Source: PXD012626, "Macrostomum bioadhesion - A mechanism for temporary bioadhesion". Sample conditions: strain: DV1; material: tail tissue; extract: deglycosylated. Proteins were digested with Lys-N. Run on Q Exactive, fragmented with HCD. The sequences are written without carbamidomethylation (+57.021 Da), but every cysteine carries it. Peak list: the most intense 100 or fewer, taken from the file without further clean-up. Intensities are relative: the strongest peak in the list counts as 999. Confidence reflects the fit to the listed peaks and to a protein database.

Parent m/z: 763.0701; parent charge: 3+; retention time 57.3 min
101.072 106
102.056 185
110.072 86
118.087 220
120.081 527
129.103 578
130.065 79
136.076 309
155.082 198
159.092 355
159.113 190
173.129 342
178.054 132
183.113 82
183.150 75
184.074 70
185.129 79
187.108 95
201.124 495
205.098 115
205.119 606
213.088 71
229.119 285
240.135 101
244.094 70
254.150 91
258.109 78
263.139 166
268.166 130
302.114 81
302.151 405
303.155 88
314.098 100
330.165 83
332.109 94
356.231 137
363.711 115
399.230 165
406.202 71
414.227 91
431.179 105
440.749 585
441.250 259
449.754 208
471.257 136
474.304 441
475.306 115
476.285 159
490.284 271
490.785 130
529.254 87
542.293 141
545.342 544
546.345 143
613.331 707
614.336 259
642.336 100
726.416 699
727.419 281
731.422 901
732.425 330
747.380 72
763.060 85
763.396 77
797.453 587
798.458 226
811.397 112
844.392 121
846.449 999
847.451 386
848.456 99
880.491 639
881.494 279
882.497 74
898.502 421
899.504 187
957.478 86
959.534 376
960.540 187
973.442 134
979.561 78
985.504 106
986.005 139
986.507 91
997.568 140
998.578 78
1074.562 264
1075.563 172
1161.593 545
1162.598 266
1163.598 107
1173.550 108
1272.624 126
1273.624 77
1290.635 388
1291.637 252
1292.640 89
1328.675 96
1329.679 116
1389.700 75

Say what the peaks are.
101.072  imm(Q)
102.056  imm(E)
118.087  y1
120.081  b2-H2O^2
159.092  imm(W)
173.129  int(TV-CO)
183.113  int(TV-H2O)
185.129  int(AL)
187.108  y2-H2O
201.124  int(TV)
205.119  y2
229.119  int(VE)
240.135  b2-NH3
258.109  int(DAA)
263.139  b5-NH3^2
302.114  int(DW)
314.098  int(ESD-H2O)
330.165  int(TVE)
332.109  int(ESD)
356.231  b3
363.711  b7^2
399.230  b8^2
414.227  int(WAR)
431.179  int(VESD)
440.749  b9-H2O^2
441.250  b9-H2O^2+i
449.754  b9^2
471.257  b4
474.304  y4
475.306  y4+i
490.284  b10-H2O^2
490.785  b10-H2O^2+i
529.254  int(DWAR)
542.293  b5
545.342  y5
546.345  y5+i
613.331  b6
614.336  b6+i
726.416  b7
727.419  b7+i
731.422  y6
732.425  y6+i
797.453  b8
798.458  b8+i
846.449  y7
847.451  y7+i
848.456  y7+2i
880.491  b9-H2O
881.494  b9-H2O+i
882.497  b9-H2O+2i
898.502  b9
899.504  b9+i
957.478  y18-H2O^2
959.534  y8
960.540  y8+i
979.561  b10-H2O
985.504  b18^2
986.005  b18^2+i
986.507  b18^2+2i
997.568  b10
998.578  b10+i
1074.562  y9
1075.563  y9+i
1161.593  y10
1162.598  y10+i
1163.598  y10+2i
1272.624  y11-H2O
1273.624  y11-H2O+i
1290.635  y11
1291.637  y11+i
1292.640  y11+2i
1328.675  b13
1329.679  b13+i
1389.700  y12

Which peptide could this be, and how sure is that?
KQVDAALATVESDIDWARISV [confident, 99%]

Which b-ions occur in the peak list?
b3, b4, b5, b6, b7, b8, b9, b10, b13 and b18.

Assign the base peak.
m/z 846.449: y7, the last 7 residues (DWARISV), charge 1+.

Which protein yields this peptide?
non-specific serine/threonine protein kinase (BOX15_Mlig034205g3, A0A267EX76), residues 1771 to 1791; number of other genes with the same peptide: 1.

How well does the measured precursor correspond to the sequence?
That is an error of +1.3 ppm, since the calculated m/z is 763.0691.